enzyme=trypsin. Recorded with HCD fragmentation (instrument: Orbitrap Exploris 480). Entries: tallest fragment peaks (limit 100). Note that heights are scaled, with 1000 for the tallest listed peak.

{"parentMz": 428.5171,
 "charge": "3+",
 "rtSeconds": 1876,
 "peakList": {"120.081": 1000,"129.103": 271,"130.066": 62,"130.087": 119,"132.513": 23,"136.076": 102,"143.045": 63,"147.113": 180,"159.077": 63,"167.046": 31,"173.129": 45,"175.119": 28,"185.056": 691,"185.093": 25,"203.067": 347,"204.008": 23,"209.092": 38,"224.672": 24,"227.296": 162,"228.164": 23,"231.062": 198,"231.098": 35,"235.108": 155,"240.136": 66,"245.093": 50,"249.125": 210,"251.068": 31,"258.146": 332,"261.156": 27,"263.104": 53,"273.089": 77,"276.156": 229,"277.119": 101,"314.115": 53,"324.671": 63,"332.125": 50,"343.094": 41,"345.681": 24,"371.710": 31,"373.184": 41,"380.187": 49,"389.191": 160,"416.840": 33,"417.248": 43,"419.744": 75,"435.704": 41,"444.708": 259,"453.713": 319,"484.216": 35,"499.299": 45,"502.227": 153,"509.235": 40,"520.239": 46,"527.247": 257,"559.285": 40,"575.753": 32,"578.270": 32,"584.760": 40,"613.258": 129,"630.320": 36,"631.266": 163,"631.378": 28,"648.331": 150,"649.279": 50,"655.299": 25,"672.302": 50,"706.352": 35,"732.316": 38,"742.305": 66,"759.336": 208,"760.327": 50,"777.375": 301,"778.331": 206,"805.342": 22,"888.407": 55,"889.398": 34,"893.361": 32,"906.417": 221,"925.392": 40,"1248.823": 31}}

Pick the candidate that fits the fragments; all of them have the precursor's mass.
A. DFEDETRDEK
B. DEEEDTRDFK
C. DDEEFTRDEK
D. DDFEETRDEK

Result: D, DDFEETRDEK.

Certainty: 0.99
Peak labels: 147.113 y1 | 276.156 y2 | 648.331 y5 | 324.671 y5²⁺ | 777.375 y6 | 389.191 y6²⁺ | 906.417 y7 | 453.713 y7²⁺ | 527.247 y8²⁺ | 584.760 y9²⁺ | 231.062 b2 | 893.361 b7 | 129.103 y1-H2O | 130.087 y1-NH3 | 258.146 y2-H2O | 630.320 y5-H2O | 380.187 y6-H2O²⁺ | 888.407 y7-H2O | 889.398 y7-NH3 | 444.708 y7-H2O²⁺ | 575.753 y9-H2O²⁺ | 203.067 a2 | 231.098 int. ET | 235.108 int. DF-CO | 249.125 int. FE-CO | 263.104 int. DF | 277.119 int. FE | 373.184 int. TRD | 502.227 int. ETRD | 120.081 immonium F